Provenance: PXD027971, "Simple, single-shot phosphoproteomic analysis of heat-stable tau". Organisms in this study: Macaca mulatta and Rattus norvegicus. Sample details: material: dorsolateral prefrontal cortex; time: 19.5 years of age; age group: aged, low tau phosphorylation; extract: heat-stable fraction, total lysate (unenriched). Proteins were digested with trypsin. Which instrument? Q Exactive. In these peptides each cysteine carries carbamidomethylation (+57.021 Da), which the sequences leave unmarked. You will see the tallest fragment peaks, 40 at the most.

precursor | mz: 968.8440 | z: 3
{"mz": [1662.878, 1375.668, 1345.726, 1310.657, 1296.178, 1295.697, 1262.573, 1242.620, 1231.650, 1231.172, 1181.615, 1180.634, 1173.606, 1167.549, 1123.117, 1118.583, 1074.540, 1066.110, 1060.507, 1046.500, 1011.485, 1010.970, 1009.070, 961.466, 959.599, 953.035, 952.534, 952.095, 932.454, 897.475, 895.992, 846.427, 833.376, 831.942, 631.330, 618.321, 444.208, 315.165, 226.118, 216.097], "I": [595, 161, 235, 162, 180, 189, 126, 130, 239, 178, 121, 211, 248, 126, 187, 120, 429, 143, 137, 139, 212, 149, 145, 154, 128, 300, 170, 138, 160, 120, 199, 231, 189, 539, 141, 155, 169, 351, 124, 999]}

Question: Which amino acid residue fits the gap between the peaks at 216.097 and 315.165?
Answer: A difference of 99.068 is observed; it matches valine (V), residue mass 99.068.

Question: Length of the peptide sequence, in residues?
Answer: It contains 26 residues.

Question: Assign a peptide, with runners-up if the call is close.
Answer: SQVETDDLILKPGVVHVIDIDRGEEK 0.99

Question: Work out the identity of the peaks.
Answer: b2 = 216.097; y15 = 1662.878; y15 2+ = 831.942; y9 = 1074.540; b3 = 315.165; y17 2+ isotope = 953.035; y10 = 1173.606; y7 = 846.427; y21 2+ = 1180.634; y16 2+ = 895.992; y23 2+ = 1295.697; y20 2+ = 1123.117; y22 2+ = 1231.172; y17 2+ = 952.534; b4 = 444.208; y11 = 1310.657; y5 = 618.321; y8 = 961.466; y18 2+ = 1009.070

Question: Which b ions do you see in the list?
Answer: b2, b3 and b4.

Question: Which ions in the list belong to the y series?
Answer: y5, y7, y8, y9, y10, y11, y15, y16, y17, y18, y20, y21, y22 and y23.

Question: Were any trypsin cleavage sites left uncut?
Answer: 1 missed, following R22.

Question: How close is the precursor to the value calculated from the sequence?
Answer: Calculated m/z 968.8486 implies an error of -4.8 ppm.